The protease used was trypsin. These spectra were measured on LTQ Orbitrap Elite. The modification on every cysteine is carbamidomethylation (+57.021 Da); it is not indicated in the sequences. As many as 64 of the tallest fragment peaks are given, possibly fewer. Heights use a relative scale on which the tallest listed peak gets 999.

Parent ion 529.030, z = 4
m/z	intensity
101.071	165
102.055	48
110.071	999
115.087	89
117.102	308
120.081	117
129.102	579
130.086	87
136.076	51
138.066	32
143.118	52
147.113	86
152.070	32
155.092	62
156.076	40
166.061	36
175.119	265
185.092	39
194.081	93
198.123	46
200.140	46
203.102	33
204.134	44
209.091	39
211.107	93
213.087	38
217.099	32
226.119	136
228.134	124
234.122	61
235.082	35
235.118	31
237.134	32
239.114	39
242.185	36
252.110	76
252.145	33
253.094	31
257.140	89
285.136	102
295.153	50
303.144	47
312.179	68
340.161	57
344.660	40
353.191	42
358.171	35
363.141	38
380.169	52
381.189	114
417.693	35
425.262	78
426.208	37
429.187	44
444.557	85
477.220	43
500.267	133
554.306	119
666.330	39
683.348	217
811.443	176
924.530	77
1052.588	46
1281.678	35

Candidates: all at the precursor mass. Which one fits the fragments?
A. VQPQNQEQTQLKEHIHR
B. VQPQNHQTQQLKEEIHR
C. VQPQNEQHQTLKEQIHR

VQPQNHQTQQLKEEIHR, labeled B.

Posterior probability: 0.99
Explained peaks: 175.119: y1 +R, 312.179: y2 +H, 425.262: y3 +I, 554.306: y4 +E, 683.348: y5 +E, 811.443: y6 +K, 924.530: y7 +L, 1052.588: y8 +Q, 228.134: b2 +VQ, 295.153: y2-NH3, 211.107: b2-NH3, 200.140: a2, 340.161: int(PQN), 358.171: int(QTQ), 380.169: int(QNH), 477.220: int(PQNH), 101.071: imm(Q), 102.055: imm(E), 110.071: imm(H)